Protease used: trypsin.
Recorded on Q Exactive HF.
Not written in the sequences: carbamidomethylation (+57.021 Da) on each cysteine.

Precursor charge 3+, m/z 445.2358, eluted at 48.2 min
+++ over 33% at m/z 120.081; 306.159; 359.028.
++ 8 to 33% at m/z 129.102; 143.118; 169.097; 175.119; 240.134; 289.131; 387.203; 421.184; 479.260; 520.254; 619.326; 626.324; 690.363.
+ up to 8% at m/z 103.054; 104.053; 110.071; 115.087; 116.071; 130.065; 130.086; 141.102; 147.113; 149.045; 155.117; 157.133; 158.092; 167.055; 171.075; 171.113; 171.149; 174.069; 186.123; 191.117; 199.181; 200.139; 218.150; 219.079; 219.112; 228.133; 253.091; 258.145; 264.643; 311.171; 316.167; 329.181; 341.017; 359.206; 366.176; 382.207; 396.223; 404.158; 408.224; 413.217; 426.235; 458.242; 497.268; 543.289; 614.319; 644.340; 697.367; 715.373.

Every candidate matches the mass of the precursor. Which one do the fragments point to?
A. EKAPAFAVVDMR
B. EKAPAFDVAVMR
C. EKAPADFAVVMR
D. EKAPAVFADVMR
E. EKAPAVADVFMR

Answer: A, EKAPAFAVVDMR. Counting the matched b and y ions gives 12 for A, 8 for B, 6 for C, 7 for D and 6 for E.

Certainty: 99%
Assignments:
immonium M	104.053
immonium F	120.081
internal AP-CO	141.102
internal AV-CO	143.118
y1-NH3	158.092
internal AP	169.097
internal AV	171.113
y1	175.119
internal AF-CO	191.117
internal KA	200.139
internal AF	219.112
b2-H2O	240.134
b2	258.145
y2-NH3	289.131
y2	306.159
b3-H2O	311.171
internal PAF	316.167
b3	329.181
internal APAF	387.203
y3-NH3	404.158
b4-H2O	408.224
y3	421.184
b4	426.235
b5-H2O	479.260
b5	497.268
y4	520.254
y5	619.326
b6-H2O	626.324
b6	644.340
y6	690.363
b7-H2O	697.367
b7	715.373